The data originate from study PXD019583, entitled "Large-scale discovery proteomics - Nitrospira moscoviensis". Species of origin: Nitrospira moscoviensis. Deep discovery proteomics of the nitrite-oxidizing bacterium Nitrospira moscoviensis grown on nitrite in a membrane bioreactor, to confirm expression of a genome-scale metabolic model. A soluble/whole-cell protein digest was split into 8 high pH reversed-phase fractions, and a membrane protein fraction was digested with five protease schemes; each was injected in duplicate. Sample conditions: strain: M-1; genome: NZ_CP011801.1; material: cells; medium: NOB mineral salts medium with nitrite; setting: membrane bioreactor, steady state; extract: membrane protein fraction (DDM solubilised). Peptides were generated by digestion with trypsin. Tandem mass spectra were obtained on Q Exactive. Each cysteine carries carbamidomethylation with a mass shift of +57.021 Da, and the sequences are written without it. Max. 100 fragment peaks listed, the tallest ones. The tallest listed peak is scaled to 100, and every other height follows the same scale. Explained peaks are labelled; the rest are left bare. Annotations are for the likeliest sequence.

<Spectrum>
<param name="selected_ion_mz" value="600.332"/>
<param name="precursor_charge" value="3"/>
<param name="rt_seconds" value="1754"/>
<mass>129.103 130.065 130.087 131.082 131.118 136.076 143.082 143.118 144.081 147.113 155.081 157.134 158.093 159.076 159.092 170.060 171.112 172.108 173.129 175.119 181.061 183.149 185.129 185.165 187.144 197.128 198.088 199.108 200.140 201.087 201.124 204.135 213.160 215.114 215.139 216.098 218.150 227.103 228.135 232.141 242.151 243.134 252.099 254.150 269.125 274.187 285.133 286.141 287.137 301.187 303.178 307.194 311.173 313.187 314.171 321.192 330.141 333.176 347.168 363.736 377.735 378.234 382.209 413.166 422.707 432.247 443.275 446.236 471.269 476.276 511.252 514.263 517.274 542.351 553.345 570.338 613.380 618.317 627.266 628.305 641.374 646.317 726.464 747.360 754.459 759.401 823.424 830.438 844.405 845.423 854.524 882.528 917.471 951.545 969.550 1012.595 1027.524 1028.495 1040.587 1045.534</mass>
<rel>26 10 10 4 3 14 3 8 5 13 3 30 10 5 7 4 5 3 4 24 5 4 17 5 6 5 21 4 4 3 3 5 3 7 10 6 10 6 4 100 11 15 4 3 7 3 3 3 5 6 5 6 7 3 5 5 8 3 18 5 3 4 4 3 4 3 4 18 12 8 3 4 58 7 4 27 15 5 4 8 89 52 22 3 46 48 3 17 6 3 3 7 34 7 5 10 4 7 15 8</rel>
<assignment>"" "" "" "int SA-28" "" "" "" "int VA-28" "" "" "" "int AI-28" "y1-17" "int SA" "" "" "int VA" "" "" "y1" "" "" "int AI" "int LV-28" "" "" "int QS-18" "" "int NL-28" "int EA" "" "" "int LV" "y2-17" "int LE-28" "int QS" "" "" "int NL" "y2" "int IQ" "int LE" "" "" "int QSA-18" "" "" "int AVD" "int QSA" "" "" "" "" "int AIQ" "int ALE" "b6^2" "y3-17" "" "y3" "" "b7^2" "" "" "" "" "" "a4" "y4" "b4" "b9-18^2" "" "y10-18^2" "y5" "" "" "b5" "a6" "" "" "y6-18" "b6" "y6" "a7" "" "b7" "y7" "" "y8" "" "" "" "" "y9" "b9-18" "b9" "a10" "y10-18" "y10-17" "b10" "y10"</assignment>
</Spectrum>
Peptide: SRNLVAIQSALEAVDGR
P(correct): 99%
Calculated monoisotopic mass: 1797.9697 Da | Explained intensity: 77% | Backbone bonds with an ion: 13 of 16 | From protein: Small ribosomal subunit protein uS4 (rpsD, A0A0K2G9P3) | Protein's organism: Nitrospira moscoviensis | Order not shown by the fragments: S1-L4